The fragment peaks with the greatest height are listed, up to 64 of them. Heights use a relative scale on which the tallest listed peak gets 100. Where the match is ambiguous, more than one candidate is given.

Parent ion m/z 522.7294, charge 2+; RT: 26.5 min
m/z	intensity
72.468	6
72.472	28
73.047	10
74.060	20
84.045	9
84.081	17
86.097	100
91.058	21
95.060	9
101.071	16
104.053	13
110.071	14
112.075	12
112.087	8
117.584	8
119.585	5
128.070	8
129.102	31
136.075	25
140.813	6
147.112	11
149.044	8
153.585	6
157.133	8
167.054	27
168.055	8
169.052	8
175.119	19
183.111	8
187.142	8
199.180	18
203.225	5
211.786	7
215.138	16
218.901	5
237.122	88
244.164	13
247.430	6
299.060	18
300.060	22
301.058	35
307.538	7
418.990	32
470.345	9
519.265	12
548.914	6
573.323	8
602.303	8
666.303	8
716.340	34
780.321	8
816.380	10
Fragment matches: {"175.119": "y1 +R", "519.265": "y4 +TGW", "666.303": "y5 +M[+15.9949]", "602.303": "y5-CH4SO", "74.060": "a1", "237.122": "a2", "104.053": "imm M", "112.087": "imm R-NH3", "136.075": "imm Y"}
Match: TYNM[+15.9949]TGWR [90%]
Modified residues: oxidation on M4 | Molecular formula: C45H65N13O14S | Monoisotopic mass: 1043.4495 Da | Mass error: -5.0 ppm | Matched intensity: 24% | Cleavages seen: 3 of 7 | Protein's organism: Nitrospira moscoviensis

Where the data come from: Organism of origin: Nitrospira moscoviensis. Experimental condition: run type: fraction series; strain: M-1; genome: NZ_CP011801.1; material: cells; medium: NOB mineral salts medium with nitrite; setting: membrane bioreactor, steady state; extract: soluble protein fraction, high pH reversed-phase fractionated; fraction: high pH fraction 4. Protein digestion was performed with trypsin. The instrument was Q Exactive.